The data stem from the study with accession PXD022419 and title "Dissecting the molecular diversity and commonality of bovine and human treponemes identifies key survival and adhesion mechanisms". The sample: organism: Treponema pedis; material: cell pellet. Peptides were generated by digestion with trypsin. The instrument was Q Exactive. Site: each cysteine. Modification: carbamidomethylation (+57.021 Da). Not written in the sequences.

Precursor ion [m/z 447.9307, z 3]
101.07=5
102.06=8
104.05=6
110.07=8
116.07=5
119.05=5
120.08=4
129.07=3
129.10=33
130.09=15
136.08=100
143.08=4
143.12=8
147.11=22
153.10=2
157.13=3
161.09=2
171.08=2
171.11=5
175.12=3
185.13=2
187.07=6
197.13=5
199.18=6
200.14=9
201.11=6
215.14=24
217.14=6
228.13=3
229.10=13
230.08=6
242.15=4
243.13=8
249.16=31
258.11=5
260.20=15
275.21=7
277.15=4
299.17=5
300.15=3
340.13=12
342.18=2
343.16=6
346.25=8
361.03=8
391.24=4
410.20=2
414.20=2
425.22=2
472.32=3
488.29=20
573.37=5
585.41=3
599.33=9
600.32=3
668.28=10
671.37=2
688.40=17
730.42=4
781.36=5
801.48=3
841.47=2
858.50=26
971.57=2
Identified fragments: 147.11: y1+, 275.21: y2+, 346.25: y3+, 573.37: y5+, 688.40: y6+, 801.48: y7+, 858.50: y8+, 971.57: y9+, 243.13: b2+, 300.15: b3+, 129.10: y1-H2O+, 130.09: y1-NH3+, 671.37: y6-NH3+, 841.47: y8-NH3+, 215.14: a2+, 242.15: int GAL, 258.11: int EGA, 299.17: int NIA, 343.16: int IDN, 414.20: int DNIA, 102.06: imm(E)
Proposed sequence: LEGALGIDNIAKK (high, 99%)
Modifications: none; Elemental formula: C59H104N16O19; Calculated monoisotopic mass: 1340.7664 Da; Mass error: +2.9 ppm; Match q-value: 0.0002; Precursor neutral mass: 1340.770 Da; Order not shown by the fragments: L1-E2, N9-I10